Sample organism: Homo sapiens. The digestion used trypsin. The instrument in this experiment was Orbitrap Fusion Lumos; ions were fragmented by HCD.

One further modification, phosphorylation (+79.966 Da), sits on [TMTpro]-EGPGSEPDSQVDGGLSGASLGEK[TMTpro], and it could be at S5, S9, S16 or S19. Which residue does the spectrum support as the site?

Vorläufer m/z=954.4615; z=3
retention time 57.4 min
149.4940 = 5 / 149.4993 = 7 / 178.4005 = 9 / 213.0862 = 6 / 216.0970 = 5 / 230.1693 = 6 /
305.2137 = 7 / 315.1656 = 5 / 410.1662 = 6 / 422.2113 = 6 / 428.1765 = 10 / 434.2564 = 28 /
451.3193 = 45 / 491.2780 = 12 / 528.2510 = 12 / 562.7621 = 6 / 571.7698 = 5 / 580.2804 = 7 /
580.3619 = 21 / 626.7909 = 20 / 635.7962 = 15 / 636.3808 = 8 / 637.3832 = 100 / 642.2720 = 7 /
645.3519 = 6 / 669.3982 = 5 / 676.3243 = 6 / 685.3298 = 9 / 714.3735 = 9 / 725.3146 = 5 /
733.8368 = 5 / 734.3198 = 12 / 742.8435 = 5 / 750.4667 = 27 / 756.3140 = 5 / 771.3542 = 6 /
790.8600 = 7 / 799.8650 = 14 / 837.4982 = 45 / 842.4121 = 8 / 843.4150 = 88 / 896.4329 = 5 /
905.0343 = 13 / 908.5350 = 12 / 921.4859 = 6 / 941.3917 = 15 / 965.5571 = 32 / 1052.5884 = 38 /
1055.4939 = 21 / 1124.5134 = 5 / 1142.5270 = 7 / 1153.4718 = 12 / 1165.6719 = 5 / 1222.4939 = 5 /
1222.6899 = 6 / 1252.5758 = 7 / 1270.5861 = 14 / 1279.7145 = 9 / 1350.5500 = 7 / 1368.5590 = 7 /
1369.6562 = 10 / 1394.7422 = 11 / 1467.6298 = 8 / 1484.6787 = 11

ion(s): b6 at 941.3917 and b8 at 1153.4718 | fits: S5 | does not fit: S9. ion(s): b6 at 941.3917, y8 at 1052.5884 and b8 at 1153.4718 | fits: S5 | does not fit: S16. Compatible with y5 at 837.4982, y7 at 965.5571 and y8 at 1052.5884: S5. Not compatible: S19. Localized to S5: [TMTpro]-EGPGS[Phospho]EPDSQVDGGLSGASLGEK[TMTpro].

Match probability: 99%
Fragment matches: 637.3832 -> y3, 843.4150 -> b6-H3PO4, 451.3193 -> y1, 837.4982 -> y5, 1052.5884 -> y8, 965.5571 -> y7, 434.2564 -> b1, 750.4667 -> y4, 580.3619 -> y2, 1055.4939 -> b8-H3PO4, 941.3917 -> b6, 1270.5861 -> b10-H3PO4, 1153.4718 -> b8, 491.2780 -> b2, 908.5350 -> y6, 1394.7422 -> y12, 1484.6787 -> b12-H3PO4, 428.1765 -> internal-PDSQ, 1369.6562 -> b11-H3PO4, 714.3735 -> b5-H3PO4, 1279.7145 -> y11, 1467.6298 -> b11, 1142.5270 -> b9-H3PO4, 305.2137 -> intact tag, 1350.5500 -> b10-H2O, 642.2720 -> internal-PDSQVD, 1368.5590 -> b10, 1222.6899 -> y10, 645.3519 -> b4, 213.0862 -> internal-PD, 315.1656 -> internal-SQV, 1165.6719 -> y9, 1222.4939 -> b9-H2O, 216.0970 -> internal-SQ